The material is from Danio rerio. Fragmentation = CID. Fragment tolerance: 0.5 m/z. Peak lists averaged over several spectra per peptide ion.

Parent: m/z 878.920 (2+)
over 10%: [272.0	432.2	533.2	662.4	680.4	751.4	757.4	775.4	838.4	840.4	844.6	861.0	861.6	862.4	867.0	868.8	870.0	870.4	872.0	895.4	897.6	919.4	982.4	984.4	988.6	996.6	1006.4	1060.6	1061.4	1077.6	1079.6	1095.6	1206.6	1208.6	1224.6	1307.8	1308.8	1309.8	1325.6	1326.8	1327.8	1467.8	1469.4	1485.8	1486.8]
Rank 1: GLYAEQLSGSAFTC(cam)PR
Match probability: 99%
Modified residues: carbamidomethylation on C14
Matched intensity: 61%
Bonds covered: 9 of 15
Explained peaks: 432.2: y3, 533.2: y4, 662.4: b6, 680.4: y5, 751.4: y6, 757.4: b7-H2O, 775.4: b7, 838.4: y7, 862.4: b8, 870.0: precursor-H2O++, 895.4: y8, 919.4: b9, 982.4: y9, 1006.4: b10, 1077.6: b11, 1095.6: y10, 1206.6: b12-H2O or y11-NH3, 1224.6: b12, 1325.6: b13, 1485.8: b14, 1486.8: b14 isotope